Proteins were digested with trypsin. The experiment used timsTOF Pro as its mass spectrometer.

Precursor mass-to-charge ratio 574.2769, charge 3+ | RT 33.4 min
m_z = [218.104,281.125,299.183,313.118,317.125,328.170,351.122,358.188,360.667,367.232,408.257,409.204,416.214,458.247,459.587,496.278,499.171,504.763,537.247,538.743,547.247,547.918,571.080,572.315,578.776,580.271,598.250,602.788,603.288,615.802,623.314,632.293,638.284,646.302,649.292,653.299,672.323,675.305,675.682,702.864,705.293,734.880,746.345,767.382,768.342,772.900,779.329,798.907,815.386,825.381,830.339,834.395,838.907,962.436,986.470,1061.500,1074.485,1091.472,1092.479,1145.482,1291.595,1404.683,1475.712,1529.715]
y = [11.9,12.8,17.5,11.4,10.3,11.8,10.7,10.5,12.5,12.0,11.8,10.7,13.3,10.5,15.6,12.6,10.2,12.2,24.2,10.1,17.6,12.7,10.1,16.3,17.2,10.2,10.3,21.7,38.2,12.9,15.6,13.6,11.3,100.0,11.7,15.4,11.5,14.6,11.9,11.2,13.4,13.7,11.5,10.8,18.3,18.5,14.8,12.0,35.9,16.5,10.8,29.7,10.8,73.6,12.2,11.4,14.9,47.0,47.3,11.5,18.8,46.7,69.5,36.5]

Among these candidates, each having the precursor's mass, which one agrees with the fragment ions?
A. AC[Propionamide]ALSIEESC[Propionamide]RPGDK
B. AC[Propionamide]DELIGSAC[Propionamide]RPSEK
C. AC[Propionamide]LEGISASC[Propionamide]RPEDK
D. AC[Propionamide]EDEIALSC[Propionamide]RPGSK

AC[Propionamide]ALSIEESC[Propionamide]RPGDK (A).

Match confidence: 99%
Fragment assignments: [(317.125, "b(3)"), (416.214, "y(4)"), (572.315, "y(5)"), (602.788, "y(10)(2+)"), (646.302, "y(11)(2+)"), (653.299, "b(11)(2+)"), (779.329, "b(14)-NH3(2+)"), (815.386, "y(7)-H2O"), (825.381, "y(14)(2+)"), (962.436, "y(8)"), (1091.472, "y(9)"), (1092.479, "y(9)+i"), (1291.595, "y(11)"), (1404.683, "y(12)"), (1475.712, "y(13)")]